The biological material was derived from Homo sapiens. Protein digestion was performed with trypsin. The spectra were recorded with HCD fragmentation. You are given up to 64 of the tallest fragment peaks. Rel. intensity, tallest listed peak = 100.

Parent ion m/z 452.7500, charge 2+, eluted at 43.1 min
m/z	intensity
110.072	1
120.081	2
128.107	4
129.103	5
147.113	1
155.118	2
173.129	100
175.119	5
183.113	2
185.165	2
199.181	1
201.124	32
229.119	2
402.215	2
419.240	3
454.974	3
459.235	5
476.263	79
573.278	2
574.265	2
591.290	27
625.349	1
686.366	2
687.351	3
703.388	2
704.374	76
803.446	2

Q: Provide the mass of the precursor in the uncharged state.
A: With 1.00728 as the proton mass, (m/z − 1.00728) × 2 = 903.485 Da.

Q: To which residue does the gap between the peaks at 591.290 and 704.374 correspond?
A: Delta = 113.084; match: leucine or isoleucine (L/I) (residue mass 113.084).

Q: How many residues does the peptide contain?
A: Peptide length = 8 residues.

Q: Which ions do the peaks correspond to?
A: 173.13 = a2+, 476.26 = y4+, 704.37 = y6+, 201.12 = b2+, 591.29 = y5+, 175.12 = y1+, 459.24 = y4-NH3+, 687.35 = y6-NH3+, 419.24 = y3+, 574.27 = y5-NH3+, 229.12 = int LN[+0.9840], 803.45 = y7+, 183.11 = b2-H2O+, 120.08 = immonium F, 402.22 = y3-NH3+

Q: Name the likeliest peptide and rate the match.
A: TVLN[+0.9840]GPFR [confident]

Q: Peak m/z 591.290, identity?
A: You are looking at y5+ at m/z 591.290, which corresponds to the last 5 residues (NGPFR), charge 1+.

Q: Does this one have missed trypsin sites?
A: Zero.

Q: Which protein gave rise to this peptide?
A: Semaphorin-4F (SEMA4F, O95754), residues 352 to 359.

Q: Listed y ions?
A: y1, y3, y4, y5, y6 and y7.